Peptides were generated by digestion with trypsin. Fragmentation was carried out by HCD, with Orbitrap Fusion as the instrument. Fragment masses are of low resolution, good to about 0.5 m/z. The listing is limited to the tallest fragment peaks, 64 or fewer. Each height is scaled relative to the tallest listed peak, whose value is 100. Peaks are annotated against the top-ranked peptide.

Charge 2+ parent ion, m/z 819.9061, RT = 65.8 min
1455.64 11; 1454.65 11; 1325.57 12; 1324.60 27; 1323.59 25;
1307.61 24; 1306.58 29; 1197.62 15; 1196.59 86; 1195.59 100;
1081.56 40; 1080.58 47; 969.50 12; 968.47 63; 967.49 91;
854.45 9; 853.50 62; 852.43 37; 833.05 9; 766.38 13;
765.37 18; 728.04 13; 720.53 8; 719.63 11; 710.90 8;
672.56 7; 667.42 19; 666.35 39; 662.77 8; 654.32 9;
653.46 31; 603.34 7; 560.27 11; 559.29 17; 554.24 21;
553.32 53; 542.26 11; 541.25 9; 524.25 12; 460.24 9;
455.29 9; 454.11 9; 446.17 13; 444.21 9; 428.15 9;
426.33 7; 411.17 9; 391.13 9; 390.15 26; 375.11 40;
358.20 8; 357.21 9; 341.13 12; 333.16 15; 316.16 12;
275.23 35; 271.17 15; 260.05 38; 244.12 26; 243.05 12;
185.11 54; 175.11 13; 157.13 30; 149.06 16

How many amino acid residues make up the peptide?
It has 15 residues.

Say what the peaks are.
275.23 (y3), 390.15 (y4), 553.32 (y5), 666.35 (y6), 765.37 (y7), 852.43 (y8), 967.49 (y9), 1080.58 (y10), 1195.59 (y11), 1323.59 (y12), 1454.65 (y13), 728.04 (y13++), 185.11 (b2), 316.16 (b3), 444.21 (b4), 559.29 (b5), 672.56 (b6), 1306.58 (y12-NH3), 653.46 (y12-H2O++), 426.33 (b4-H2O), 541.25 (b5-H2O), 542.26 (b5-NH3), 157.13 (a2), 391.13 (y4 M+1), 554.24 (y5 M+1), 667.42 (y6 M+1), 968.47 (y9 M+1), 1081.56 (y10 M+1), 1196.59 (y11 M+1), 1307.61 (y12-NH3 M+1), 1455.64 (y13 M+1)

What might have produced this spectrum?
LAMQDIDSVIYDGAK
Probability: 99%